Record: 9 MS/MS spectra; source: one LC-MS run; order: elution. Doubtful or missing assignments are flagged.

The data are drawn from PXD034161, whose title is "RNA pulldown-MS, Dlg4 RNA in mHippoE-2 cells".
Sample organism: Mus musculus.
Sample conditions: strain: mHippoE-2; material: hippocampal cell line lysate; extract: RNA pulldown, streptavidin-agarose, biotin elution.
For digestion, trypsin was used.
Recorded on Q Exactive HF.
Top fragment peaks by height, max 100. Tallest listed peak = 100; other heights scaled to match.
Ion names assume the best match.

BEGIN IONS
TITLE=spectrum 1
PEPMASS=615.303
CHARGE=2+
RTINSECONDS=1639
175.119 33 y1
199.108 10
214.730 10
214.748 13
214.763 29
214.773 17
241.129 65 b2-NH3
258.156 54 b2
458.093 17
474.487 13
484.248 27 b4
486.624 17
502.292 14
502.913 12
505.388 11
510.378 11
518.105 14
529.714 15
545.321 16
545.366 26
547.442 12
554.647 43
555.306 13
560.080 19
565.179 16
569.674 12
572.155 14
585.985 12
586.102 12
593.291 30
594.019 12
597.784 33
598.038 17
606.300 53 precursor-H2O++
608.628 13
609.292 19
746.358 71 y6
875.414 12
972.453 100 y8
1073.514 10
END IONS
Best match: TRPEPSYHSR
Assignment confidence: 0.90
Elemental formula: C52H80N18O17 | Theoretical neutral mass: 1228.5949 Da | Matched intensity: 43% | Cleavages seen: 3 of 9 | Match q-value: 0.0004

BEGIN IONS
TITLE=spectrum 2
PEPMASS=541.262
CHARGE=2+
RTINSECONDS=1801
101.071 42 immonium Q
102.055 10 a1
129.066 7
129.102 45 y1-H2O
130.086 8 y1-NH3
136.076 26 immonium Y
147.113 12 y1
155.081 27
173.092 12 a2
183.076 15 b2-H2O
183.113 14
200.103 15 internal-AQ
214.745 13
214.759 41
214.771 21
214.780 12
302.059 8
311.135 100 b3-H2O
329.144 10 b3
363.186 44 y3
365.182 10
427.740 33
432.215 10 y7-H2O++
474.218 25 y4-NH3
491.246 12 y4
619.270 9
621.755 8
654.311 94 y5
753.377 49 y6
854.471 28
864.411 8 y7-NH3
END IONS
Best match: EAQVYQSEK
Assignment confidence: 0.99
Elemental formula: C46H72N12O18 | Theoretical neutral mass: 1080.5088 Da | Matched intensity: 70% | Cleavages seen: 5 of 8 | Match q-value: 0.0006

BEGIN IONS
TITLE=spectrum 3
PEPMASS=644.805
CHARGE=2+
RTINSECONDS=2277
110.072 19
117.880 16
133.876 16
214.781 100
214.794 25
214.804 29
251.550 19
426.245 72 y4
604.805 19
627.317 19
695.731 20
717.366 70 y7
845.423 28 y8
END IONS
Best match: TGGGGNQGSFPGPR
Assignment confidence: 0.60

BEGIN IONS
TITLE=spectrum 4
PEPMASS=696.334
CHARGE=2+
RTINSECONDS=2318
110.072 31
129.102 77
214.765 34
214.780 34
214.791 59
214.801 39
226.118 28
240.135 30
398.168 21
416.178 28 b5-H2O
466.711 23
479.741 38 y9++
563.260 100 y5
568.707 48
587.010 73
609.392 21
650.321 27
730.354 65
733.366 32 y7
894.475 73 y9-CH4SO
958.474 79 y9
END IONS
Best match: SSGTTPQGLPGSM(ox)R
Assignment confidence: 0.60

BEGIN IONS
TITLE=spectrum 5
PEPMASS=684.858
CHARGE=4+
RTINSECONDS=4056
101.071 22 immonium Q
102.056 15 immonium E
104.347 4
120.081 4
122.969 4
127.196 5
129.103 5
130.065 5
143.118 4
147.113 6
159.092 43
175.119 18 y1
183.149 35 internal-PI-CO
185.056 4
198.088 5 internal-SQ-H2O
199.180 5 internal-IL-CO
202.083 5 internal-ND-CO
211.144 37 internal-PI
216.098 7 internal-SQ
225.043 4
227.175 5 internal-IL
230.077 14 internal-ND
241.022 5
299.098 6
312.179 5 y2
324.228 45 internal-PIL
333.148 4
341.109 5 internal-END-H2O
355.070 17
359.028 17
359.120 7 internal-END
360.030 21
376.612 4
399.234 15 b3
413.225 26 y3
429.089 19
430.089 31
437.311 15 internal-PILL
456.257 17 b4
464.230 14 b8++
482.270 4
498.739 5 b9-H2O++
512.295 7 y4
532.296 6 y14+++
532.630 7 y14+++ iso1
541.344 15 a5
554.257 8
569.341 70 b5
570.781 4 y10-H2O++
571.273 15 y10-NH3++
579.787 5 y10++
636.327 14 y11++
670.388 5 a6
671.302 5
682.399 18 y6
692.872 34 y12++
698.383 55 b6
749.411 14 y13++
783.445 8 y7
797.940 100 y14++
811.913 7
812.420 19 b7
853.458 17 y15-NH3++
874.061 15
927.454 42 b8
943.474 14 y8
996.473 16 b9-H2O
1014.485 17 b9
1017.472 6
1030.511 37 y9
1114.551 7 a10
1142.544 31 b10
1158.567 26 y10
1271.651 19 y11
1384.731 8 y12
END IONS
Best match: RLEGIENDSQPILLQSC(cam)TGLVTHR
Assignment confidence: 0.99
Elemental formula: C115H194N36O39S | Theoretical neutral mass: 2735.4025 Da | Matched intensity: 79% | Cleavages seen: 20 of 23 | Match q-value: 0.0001

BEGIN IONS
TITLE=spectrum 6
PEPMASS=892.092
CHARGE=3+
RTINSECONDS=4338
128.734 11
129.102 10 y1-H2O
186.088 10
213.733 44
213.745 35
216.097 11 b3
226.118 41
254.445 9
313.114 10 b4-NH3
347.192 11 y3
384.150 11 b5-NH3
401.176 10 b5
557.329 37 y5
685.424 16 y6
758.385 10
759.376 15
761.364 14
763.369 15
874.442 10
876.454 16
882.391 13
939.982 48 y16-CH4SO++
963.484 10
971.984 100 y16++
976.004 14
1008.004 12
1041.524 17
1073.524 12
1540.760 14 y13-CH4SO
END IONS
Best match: GGTNAEMAPQIDYTM(ox)M(ox)VFKPIAEK
Assignment confidence: 0.90
Elemental formula: C116H184N28O38S3 | Theoretical neutral mass: 2673.2488 Da | Matched intensity: 47% | Cleavages seen: 6 of 23 | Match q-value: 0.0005

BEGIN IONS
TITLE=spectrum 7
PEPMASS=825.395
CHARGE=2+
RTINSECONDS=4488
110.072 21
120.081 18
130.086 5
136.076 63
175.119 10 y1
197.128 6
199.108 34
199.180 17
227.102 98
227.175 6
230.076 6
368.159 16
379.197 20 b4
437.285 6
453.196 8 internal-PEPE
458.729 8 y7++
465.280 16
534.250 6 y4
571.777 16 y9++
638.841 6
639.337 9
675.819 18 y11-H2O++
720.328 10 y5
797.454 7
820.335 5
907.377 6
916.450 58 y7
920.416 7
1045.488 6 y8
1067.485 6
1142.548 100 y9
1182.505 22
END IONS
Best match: (pyro)-QGLPEPEPVWTEER
Assignment confidence: 0.99
Elemental formula: C74H108N18O25 | Theoretical neutral mass: 1648.7733 Da | Matched intensity: 41% | Cleavages seen: 7 of 13 | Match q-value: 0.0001

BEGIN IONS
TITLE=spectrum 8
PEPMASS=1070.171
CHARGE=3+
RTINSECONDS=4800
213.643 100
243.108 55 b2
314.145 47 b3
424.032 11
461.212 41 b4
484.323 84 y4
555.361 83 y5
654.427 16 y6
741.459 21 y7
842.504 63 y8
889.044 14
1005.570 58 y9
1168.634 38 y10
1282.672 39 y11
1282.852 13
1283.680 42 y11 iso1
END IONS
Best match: NQAFIEM(ox)NTEEAANTM(ox)VNYYTSVAPVLR
Assignment confidence: 0.90
Elemental formula: C138H214N36O48S2 | Theoretical neutral mass: 3207.4853 Da | Matched intensity: 81% | Cleavages seen: 11 of 27 | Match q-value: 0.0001

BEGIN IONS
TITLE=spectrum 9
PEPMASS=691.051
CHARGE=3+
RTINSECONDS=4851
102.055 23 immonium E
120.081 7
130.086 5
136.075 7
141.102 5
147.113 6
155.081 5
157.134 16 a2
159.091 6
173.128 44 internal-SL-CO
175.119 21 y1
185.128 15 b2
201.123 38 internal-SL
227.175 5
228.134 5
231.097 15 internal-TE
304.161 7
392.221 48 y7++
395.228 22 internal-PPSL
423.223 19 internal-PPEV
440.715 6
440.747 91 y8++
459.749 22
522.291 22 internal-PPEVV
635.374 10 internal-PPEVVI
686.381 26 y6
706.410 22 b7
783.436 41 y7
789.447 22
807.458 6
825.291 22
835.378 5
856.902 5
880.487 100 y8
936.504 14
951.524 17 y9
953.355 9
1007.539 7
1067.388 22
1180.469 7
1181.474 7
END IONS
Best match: LAPPEVVIATEAPPPSLVDR
Assignment confidence: 0.90
Elemental formula: C94H155N23O29 | Theoretical neutral mass: 2070.1361 Da | Matched intensity: 73% | Cleavages seen: 7 of 19 | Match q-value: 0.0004